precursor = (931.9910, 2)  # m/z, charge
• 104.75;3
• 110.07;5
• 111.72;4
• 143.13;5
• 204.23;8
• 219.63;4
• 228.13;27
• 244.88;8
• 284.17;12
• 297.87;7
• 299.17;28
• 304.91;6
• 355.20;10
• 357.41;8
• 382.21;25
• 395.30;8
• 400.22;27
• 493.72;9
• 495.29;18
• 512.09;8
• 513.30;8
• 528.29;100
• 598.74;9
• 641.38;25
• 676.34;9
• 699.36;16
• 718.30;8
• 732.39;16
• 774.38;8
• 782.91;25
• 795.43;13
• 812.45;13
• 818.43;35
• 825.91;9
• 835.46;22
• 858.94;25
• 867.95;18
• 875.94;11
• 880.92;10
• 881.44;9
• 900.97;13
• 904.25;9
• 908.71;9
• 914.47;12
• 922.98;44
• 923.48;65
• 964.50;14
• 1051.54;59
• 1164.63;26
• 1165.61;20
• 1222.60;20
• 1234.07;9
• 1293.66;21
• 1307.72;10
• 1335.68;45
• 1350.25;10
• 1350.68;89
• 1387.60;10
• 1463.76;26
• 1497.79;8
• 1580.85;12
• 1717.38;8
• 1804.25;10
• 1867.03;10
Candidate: LNATLGEISEGHLPFHK
Assignment confidence: 99%
Modifications: none
Calculated monoisotopic mass: 1861.9686 Da
Share of listed intensity explained: 72%
Order taken from the database: L1-N2, G11-H12, P14-F15
Fragment assignments: 110.07 immonium H | 228.13 b2 | 284.17 y2 | 299.17 b3 | 382.21 b4-H2O | 400.22 b4 | 495.29 b5-H2O | 513.30 b5 | 528.29 y4 | 641.38 y5 | 699.36 b7 | 732.39 y13++ | 782.91 y14++ | 795.43 b8-NH3 | 812.45 b8 | 818.43 y15++ | 835.46 y7 | 858.94 b16++ | 922.98 p-H2O++ | 923.48 p-NH3++ | 964.50 y8 | 1051.54 y9 | 1164.63 y10 | 1222.60 b12 | 1293.66 y11 | 1335.68 b13 | 1350.68 y12 | 1463.76 y13

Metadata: The sample: run type: standard. The experiment used HCD for fragmentation. Material: synthetic peptides.